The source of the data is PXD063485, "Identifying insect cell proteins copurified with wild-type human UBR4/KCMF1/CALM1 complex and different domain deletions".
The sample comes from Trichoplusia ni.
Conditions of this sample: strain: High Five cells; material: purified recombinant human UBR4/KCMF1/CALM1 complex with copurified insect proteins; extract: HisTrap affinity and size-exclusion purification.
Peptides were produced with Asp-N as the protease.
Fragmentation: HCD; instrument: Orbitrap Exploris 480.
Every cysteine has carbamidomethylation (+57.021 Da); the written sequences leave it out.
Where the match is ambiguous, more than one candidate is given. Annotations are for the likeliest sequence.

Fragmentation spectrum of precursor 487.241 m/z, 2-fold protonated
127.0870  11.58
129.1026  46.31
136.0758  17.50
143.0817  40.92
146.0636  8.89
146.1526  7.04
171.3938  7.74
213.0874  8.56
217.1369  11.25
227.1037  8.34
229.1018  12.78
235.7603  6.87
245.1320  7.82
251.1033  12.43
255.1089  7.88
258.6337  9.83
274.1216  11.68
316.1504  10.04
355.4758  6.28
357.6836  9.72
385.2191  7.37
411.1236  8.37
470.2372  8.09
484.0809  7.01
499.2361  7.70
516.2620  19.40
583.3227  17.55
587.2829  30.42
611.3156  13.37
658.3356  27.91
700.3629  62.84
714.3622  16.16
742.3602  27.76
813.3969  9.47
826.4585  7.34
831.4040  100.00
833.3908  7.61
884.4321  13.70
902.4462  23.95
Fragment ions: 143.0817 (b2); 213.0874 (internal DP); 217.1369 (internal MI-28); 227.1037 (internal PE); 245.1320 (internal MI); 274.1216 (b3); 316.1504 (y3); 385.2191 (internal IRD); 516.2620 (internal MIRD); 587.2829 (y5); 658.3356 (b6); 700.3629 (y6); 813.3969 (y7-18); 831.4040 (y7); 884.4321 (b8); 902.4462 (y8)
Plausible peptides:
1. AAMIRDPEA [99%]
Modified residues: none | Molecular formula: C40H68N12O14S | Bonds covered: 6 of 8 | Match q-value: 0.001 | Protein match: Ankyrin repeat domain-containing protein 17 isoform X1 (LOC113496677, A0A7E5VUF2) | Position in protein: 1973-1981 | Taxon: Trichoplusia ni | Precursor neutral mass: 972.467 Da | Order not fixed by the main ion series: R5-D6, P7-E8